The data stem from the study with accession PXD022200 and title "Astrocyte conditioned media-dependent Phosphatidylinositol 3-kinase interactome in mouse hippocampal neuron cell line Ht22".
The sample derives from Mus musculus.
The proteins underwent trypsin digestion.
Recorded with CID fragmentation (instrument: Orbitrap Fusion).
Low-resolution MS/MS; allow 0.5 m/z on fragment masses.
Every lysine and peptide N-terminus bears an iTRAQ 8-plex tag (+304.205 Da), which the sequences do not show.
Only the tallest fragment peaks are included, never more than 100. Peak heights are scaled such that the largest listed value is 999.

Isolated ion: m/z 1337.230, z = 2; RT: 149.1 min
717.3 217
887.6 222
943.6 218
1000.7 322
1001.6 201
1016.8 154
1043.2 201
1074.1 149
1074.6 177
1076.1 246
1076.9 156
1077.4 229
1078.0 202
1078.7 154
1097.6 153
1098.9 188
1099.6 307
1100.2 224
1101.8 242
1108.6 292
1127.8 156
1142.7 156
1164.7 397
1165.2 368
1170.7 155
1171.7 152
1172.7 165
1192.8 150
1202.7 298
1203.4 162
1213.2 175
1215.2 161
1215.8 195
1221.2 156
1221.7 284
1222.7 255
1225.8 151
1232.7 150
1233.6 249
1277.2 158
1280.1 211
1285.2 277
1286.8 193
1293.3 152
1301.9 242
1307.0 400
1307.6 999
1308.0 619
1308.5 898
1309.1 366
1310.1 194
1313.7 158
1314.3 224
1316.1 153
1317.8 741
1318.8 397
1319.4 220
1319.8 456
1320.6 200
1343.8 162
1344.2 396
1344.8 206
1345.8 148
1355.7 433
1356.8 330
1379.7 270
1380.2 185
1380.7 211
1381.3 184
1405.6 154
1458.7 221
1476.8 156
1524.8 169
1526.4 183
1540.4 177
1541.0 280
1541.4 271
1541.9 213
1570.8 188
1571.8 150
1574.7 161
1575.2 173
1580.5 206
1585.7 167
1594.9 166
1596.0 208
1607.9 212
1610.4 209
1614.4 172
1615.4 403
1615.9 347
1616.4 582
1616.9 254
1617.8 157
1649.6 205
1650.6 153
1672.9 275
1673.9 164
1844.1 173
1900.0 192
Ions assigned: y6 = 717.3 | y8 +LL = 943.6 | y10 +NI = 1170.7 | y12 +NA = 1355.7 | y14 +TD = 1571.8 | y15 +T = 1672.9 | y17 +NL = 1900.0 | y20^2 +QIL = 1127.8 | b5 = 887.6 | b6 +L = 1000.7 | b7 +T = 1101.8 | b8 +T = 1202.7 | b9 +D = 1317.8 | b6 iso1 = 1001.6 | b9 iso1 = 1318.8 | y12 iso1 = 1356.8 | y15 iso1 = 1673.9
Ranked matches:
* NQILNLTTDNANILLQ[Deamidated]IDNAR with an M+1 precursor (0.35)